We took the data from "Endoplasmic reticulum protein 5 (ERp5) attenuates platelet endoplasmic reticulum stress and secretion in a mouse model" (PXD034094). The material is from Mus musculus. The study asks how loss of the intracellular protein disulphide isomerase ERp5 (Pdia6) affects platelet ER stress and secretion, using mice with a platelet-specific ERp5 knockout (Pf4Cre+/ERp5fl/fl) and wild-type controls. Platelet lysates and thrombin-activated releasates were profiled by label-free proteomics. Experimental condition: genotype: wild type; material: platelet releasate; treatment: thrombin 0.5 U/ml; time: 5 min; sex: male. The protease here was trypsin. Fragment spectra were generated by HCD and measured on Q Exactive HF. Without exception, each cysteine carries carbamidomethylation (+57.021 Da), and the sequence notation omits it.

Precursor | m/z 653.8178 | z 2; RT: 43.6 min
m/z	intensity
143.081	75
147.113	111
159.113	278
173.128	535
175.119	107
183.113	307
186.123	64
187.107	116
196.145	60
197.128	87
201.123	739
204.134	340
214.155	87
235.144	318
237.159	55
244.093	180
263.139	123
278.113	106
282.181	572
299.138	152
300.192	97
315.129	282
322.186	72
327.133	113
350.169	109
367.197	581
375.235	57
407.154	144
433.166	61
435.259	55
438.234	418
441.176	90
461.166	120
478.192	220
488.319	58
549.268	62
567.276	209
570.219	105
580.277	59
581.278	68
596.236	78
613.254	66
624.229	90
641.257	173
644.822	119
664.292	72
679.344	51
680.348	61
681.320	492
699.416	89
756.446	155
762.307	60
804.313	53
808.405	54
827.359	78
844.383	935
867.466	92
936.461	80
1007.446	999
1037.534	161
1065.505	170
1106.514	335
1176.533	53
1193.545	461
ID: ISVYYNEAYGK - 99%
Modifications: none
Chemical formula: C61H87N13O19
Monoisotopic mass: 1305.6241 Da
From protein: Tubulin beta-1 chain (Tubb1, A2AQ07)
Location: 47-57
Order taken from the database: none
Peak annotations: y1 (147.113), a2 (173.128), b2-H2O (183.113), y2-H2O (186.123), y2-NH3 (187.107), b2 (201.123), y2 (204.134), VY-CO internal (235.144), NE internal (244.093), VY internal (263.139), YN internal (278.113), b3-H2O (282.181), YY-CO internal (299.138), b3 (300.192), NEA internal (315.129), YY internal (327.133), y3-NH3 (350.169), y3 (367.197), YNE internal (407.154), y4 (438.234), YYN internal (441.176), YNEA internal (478.192), y5-H2O (549.268), y5 (567.276), YYNE internal (570.219), y6-NH3 (664.292), y6 (681.320), y7-NH3 (827.359), y7 (844.383), y8 (1007.446), y9 (1106.514), y10 (1193.545)